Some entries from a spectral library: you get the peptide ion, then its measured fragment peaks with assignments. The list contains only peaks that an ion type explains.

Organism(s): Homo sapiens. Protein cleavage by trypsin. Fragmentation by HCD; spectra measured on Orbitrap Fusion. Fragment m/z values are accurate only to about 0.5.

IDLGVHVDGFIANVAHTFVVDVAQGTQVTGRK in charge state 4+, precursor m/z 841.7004
129.21	144	y1-18
200.20	88	b4^2+
201.21	90	a2
229.19	87	b2
343.25	60	y3-17
360.31	87	y3
395.54	92	y7^2+
399.43	105	b4
423.85	149	y8^2+
461.42	270	y4
488.01	185	y9^2+
498.48	85	b5
523.51	108	y10^2+
560.50	249	y5
561.49	88	y5 isotope
573.11	183	y11^2+
615.30	115	y17^3+
635.45	125	b6
676.64	153	b13^2+
688.52	189	y6
689.58	92	y6 isotope
734.60	141	b7
789.55	149	y7
846.55	569	y8
847.54	264	y8 isotope
853.70	255	y16^2+
922.25	318	y17^2+
956.53	455	y27^3+
974.57	290	y9
1003.79	374	b19^2+
1045.71	238	y10
1046.71	184	y10 isotope
1053.38	420	b20^2+
1110.85	999	b21^2+
1160.29	268	b22^2+
1195.88	270	b23^2+
1209.66	44	a12
1237.68	94	b12
1238.66	75	b12 isotope
1259.80	121	y12
1260.71	80	y12 isotope
1315.94	69	y25^2+
1358.74	40	y13
1457.80	27	y14
1521.77	53	b15
1522.76	46	b15 isotope
1706.02	11	y16
Confidence in the match: firm, 99%

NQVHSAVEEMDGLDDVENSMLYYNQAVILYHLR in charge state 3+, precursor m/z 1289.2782
135.99	418	immonium Y
175.06	896	y1
243.17	631	b2
324.15	381	b3-18
425.26	604	y3
566.34	646	b5
588.25	654	y4
649.34	402	b12^2+
701.36	767	y5
763.45	665	b14^2+
814.49	761	y6
847.37	619	b8-18
984.69	577	y8
1175.56	999	y30^3+
1297.53	912	b12
1651.07	274	y28^2+
1763.26	476	y30^2+
Confidence in the match: firm, 99%

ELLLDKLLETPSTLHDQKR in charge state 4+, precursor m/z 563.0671
175.11	157	y1
215.13	476	a2
243.12	220	b2
338.27	147	b3-18
342.26	160	y5^2+
357.19	106	b6^2+
361.34	247	y9^3+
395.19	91	y10^3+
431.32	120	y3
492.93	178	y8^2+
541.47	999	y9^2+
592.04	344	y10^2+
594.53	192	y15^3+
632.20	160	y16^3+
647.44	190	y11-18^2+
656.55	257	y11^2+
669.83	199	y17^3+
683.36	240	y5
704.02	109	y12-18^2+
712.68	235	y12^2+ or b6
769.64	219	y13^2+
796.47	76	y6
807.49	178	b7-18
825.47	83	b7
891.19	66	y15^2+
920.64	53	b8-18
984.52	62	y8
985.49	38	y8 isotope
1049.59	23	b9-18
1050.53	29	b9-17
1081.58	118	y9
1082.58	73	y9 isotope
1182.67	14	y10
1311.66	12	y11
1312.63	12	y11 isotope
Confidence in the match: firm, 99%

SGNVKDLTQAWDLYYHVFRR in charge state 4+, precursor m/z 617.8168
136.08	110	immonium Y
145.04	97	b2
159.09	352	immonium W
175.10	172	y1
259.19	145	b3
358.06	173	b4
439.28	58	y6^2+
458.33	87	a5
521.00	152	y7^2+
577.54	631	y4 or y8^2+
601.32	91	b6
635.08	796	y9^2+
697.45	82	y5-17 or b7-17
714.37	200	y5 or b7
728.09	999	y10^2+
763.59	908	y11^2+
797.42	131	b8-18
815.40	113	b8
827.62	296	y12^2+
926.40	40	b9-17
943.54	66	b9
944.57	37	b9 isotope
992.33	106	y15^2+
1014.57	54	b10
1023.57	29	y7-17
Confidence in the match: firm, 99%

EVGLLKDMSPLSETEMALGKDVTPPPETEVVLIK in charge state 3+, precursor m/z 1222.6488
129.20	396	y1-18
147.05	217	y1
211.08	167	b2-18
242.18	178	y2-18
260.28	277	y2
286.21	376	b3
355.26	187	y3-18
371.31	245	a4
373.20	481	y3
381.18	306	b4-18
399.21	349	b4
472.27	219	y4
494.28	198	b5-18
512.29	274	b5
611.53	340	y11^2+
755.37	295	b7
815.63	446	b15^2+
886.50	393	b8
1123.41	639	b21^2+
1172.81	566	b22^2+
1216.86	999	precursor-18^3+
1322.71	635	y12
1323.81	488	y12 isotope
1347.55	353	y25^2+
1390.96	332	y26^2+
1421.81	200	y13
1424.19	217	b27-18^2+
1536.93	236	y14
1537.84	278	y14 isotope
1578.01	282	y29^2+
1634.65	160	y30^2+
1647.77	106	b31^2+ or y15-17
1944.99	81	b18
Confidence in the match: firm, 99%

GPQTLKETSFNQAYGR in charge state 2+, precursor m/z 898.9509
127.22	112	a2
155.11	141	b2
175.15	154	y1
232.16	162	y2
265.07	162	b3-18
283.11	201	b3
366.27	182	b4-18
384.25	251	b4
395.27	123	y3
466.21	109	y4
479.23	539	b5-18
497.38	278	b5
594.35	151	y5
651.30	82	y11^2+
691.28	76	y6-17
736.27	145	b7-18
754.48	236	b7
855.44	434	y7 or b8
890.19	491	precursor-18^2+
942.46	375	y8
943.46	142	y8 isotope
1025.58	68	y9-18
1043.54	576	y9
1044.59	302	y9 isotope
1154.50	128	y10-18
1172.54	999	y10
1173.49	596	y10 isotope
1203.52	92	b11
1283.57	64	y11-17
1300.65	912	y11
1301.63	561	y11 isotope
1314.70	70	b12-17
1402.79	43	b13
1413.67	151	y12
1414.75	120	y12 isotope
1514.75	259	y13
1515.86	35	y13 isotope
1605.85	11	b15-17
1625.77	43	y14-17
1642.77	55	y14
Confidence in the match: firm, 99%